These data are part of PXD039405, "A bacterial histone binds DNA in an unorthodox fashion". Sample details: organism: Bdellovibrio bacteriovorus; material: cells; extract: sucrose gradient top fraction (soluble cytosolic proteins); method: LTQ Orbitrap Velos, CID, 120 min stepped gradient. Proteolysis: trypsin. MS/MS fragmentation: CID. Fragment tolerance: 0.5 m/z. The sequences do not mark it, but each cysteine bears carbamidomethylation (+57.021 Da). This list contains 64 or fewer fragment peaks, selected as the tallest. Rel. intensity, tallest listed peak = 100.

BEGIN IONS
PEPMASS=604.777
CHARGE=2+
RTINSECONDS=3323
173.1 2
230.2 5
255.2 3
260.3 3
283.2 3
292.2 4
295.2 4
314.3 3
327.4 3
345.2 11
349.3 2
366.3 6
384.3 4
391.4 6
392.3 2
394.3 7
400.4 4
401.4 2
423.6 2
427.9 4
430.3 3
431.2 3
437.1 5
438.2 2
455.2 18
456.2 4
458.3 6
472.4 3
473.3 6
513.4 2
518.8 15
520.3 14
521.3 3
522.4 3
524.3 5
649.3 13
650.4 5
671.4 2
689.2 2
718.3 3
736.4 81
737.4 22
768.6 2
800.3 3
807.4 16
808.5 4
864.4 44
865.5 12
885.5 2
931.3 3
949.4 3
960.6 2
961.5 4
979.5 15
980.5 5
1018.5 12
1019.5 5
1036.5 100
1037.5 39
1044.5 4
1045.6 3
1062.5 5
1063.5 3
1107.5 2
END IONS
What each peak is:
  173.1 b2
  230.2 b3
  260.3 y2
  345.2 b4
  384.3 b5-H2O
  391.4 y3
  455.2 b6-H2O
  456.2 b6-H2O+i
  473.3 b6
  518.8 y10²⁺
  520.3 y4
  521.3 y4+i
  649.3 y5
  650.4 y5+i
  671.4 b8-H2O
  689.2 b8
  736.4 y6
  737.4 y6+i
  800.3 b9-H2O
  807.4 y7
  808.5 y7+i
  864.4 y8
  865.5 y8+i
  949.4 b10
  961.5 y9-H2O
  979.5 y9
  980.5 y9+i
  1018.5 y10-H2O
  1036.5 y10
  1037.5 y10+i
  1044.5 b11-H2O
  1045.6 b11-H2O+i
  1062.5 b11
  1063.5 b11+i
  1107.5 y11
Candidates:
#1 TAGDGASEEMLK (0.99)
Mods: none
Formula: C48H81N13O21S
Explained intensity: 83%
Bonds covered: 11 of 11
From protein: Ribonuclease G (B9G79_00465, A0A1Z3N3T9)
Location: 186-197
Protein's organism: Bdellovibrio bacteriovorus
Neutral mass: 1207.539 Da